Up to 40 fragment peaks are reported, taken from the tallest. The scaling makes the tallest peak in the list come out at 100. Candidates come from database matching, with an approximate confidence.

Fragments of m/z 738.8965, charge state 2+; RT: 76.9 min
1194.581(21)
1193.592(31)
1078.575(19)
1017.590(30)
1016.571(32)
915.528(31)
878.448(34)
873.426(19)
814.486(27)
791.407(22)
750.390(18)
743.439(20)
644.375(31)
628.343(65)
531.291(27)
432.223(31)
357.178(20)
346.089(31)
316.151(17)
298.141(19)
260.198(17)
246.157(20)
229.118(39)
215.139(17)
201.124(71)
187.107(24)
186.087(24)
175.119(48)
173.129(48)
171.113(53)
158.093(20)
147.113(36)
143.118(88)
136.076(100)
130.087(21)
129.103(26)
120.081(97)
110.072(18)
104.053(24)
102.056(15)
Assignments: 147.113 y1+; 260.198 y2+; 750.390 y6+; 878.448 y7+; 1078.575 y9+; 1193.592 y10+; 171.113 b2+; 129.103 y1-H2O+; 130.087 y1-NH3+; 143.118 a2+; 298.141 IDS-H2O internal; 316.151 IDS internal; 104.053 M immonium
Rank 1: GIIDSIQMDMLLK 99%
Mods: none | Calculated mass: 1475.7728 Da | Error: +3.8 ppm | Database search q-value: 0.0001 | Residues whose order the peaks leave open: G1-I2, S5-I6, M8-L11

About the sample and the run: Cleaved with trypsin. Fragmentation type: HCD.